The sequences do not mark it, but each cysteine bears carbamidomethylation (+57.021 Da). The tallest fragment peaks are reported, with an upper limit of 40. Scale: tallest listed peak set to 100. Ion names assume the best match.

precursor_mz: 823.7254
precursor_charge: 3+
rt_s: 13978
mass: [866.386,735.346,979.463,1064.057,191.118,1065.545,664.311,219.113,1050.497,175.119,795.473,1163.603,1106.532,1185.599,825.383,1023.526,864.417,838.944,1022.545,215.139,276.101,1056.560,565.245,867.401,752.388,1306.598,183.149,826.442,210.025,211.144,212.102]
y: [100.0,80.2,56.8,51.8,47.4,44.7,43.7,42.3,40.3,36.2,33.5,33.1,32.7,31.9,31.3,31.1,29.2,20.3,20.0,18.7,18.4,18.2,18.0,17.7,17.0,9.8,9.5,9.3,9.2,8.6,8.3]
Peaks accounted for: y1 (175.119), y4 (565.245), y5 (664.311), y6 (735.346), y7 (866.386), y8 (979.463), y9 (1050.497), y10 (1163.603), b11 (1306.598)
Candidate: KCTYAYLDSGFLAIMAVCTER, probability 0.90
Formula: C108H169N27O33S3; Calculated monoisotopic mass: 2468.1538 Da; Precursor error: +0.2 ppm; Matched intensity: 43%; Backbone bonds with an ion: 8 of 20; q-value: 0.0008; Observed mass: 2468.154 Da; Order not fixed by the main ion series: K1-F11, C18-E20

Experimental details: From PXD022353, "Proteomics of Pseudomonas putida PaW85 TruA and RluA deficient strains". Material from Pseudomonas putida KT2440 was analysed. The sample: strain: PaW85 (KT2440 isogenic); material: whole cells; genotype: truA deletion; medium: M9 glucose + casamino acids; time: mid-log phase. Digestion protease: trypsin. The data come from LTQ Orbitrap XL.